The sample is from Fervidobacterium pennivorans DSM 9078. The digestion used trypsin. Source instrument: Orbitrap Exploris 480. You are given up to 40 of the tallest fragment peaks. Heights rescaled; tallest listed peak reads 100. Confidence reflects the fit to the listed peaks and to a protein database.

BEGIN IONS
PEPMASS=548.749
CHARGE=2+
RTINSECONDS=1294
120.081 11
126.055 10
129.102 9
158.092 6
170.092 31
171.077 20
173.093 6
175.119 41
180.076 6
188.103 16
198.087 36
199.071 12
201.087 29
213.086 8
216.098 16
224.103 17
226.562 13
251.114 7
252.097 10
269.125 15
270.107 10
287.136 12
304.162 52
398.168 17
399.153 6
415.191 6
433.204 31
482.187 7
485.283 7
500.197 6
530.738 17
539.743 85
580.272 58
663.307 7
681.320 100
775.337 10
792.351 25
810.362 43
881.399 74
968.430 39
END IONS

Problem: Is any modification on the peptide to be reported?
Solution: None.

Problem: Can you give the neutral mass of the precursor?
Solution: 1095.483 Da, found by subtracting 1.00728 from the m/z and multiplying the difference by 2.

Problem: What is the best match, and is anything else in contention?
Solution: QSAETFEER
Chance of being right: 99%
Close rivals: -

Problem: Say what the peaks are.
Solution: y1 +R at 175.119 | y2 +E at 304.162 | y3 +E at 433.204 | y4 +F at 580.272 | y5 +T at 681.320 | y6 +E at 810.362 | y7 +A at 881.399 | y8 +S at 968.430 | b2 +QS at 216.098 | b3 +A at 287.136 | y1-NH3 at 158.092 | y3-H2O at 415.191 | y5-H2O at 663.307 | y6-H2O at 792.351 | b2-H2O at 198.087 | b2-NH3 at 199.071 | b3-H2O at 269.125 | b3-NH3 at 270.107 | b4-H2O at 398.168 | b4-NH3 at 399.153 | b5-NH3 at 500.197 | a2 at 188.103 | precursor-H2O^2 at 539.743 | internal AE-CO at 173.093 | internal AE at 201.087 | imm. F at 120.081

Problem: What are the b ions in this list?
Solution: b2 and b3.

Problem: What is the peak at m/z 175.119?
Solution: Peak m/z 175.119 -> y1: the last residue (R), charge 1+.

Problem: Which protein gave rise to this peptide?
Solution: Small ribosomal subunit protein uS5 (rpsE, H9UD80), residues 10 to 18.